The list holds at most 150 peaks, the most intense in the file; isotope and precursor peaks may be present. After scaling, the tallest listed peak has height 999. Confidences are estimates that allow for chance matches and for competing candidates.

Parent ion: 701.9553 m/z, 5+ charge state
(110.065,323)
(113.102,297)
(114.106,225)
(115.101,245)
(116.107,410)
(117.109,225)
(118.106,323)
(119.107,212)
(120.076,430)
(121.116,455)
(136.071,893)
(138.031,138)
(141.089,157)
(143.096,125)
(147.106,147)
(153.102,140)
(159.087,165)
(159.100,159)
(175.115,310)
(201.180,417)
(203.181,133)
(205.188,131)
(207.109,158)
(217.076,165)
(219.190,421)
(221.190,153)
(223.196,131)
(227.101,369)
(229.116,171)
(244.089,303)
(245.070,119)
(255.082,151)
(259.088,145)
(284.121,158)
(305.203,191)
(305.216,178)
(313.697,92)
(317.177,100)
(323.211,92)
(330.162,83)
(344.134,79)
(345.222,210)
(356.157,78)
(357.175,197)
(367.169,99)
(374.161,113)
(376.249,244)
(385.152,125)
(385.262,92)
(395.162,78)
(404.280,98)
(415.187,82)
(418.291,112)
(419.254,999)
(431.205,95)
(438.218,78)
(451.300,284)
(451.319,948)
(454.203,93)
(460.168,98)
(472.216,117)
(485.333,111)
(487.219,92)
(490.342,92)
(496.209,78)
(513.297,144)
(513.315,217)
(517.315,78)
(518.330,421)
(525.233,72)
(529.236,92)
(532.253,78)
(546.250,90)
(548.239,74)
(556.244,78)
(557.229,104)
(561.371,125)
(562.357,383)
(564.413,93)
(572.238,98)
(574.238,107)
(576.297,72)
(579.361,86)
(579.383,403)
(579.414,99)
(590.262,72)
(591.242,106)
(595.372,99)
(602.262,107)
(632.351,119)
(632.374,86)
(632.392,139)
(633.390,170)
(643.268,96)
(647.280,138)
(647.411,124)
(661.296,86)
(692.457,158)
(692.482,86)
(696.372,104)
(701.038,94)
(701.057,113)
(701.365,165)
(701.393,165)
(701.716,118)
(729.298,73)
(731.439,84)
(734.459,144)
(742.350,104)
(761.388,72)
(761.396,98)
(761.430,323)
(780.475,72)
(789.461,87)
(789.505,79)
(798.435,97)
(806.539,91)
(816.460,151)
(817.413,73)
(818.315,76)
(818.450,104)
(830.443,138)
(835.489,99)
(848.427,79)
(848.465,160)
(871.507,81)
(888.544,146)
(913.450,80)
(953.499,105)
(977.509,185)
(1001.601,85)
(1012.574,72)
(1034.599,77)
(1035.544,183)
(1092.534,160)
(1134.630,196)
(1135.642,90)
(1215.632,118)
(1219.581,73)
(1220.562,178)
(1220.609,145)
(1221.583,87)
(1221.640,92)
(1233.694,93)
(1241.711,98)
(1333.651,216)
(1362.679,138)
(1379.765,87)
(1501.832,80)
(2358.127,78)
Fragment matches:
reporter: 113.102
reporter: 114.106
reporter: 115.101
reporter: 116.107
reporter: 117.109
reporter: 118.106
reporter: 119.107
reporter: 121.116
int EGP: 284.121
int DQL: 357.175
b1: 419.254
y1: 451.319
int NESE: 460.168
b2: 518.330
y2-NH3: 562.357
y2: 579.383
b3: 632.374
y3: 692.457
b4: 761.396
y4-NH3: 789.461
b5-H2O: 830.443
b5: 848.427
b8: 1220.562
b9: 1333.651
y9-NH3: 1362.679
First choice: (itraq8)-NVNESEDQLAYEGPEFTDLDENLQK(itraq8)
Probability correct: 90%
Alternatives: -
Mods: an iTRAQ 8-plex tag on the N-terminus and an iTRAQ 8-plex tag on K25; Calculated monoisotopic mass: 3504.6994 Da; Mass error: +11.6 ppm; Intensity explained: 29%; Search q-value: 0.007; Neutral mass: 3504.740 Da; Order taken from the database: E6-Q8, A10-N22

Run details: The sample is from Arachis hypogaea. Conditions of this sample: run type: fraction series; material: shell; extract: high-pH reversed-phase peptide fraction; itraq channels: mixed treatment conditions. Digestion was done with trypsin. Data acquired on TripleTOF 5600.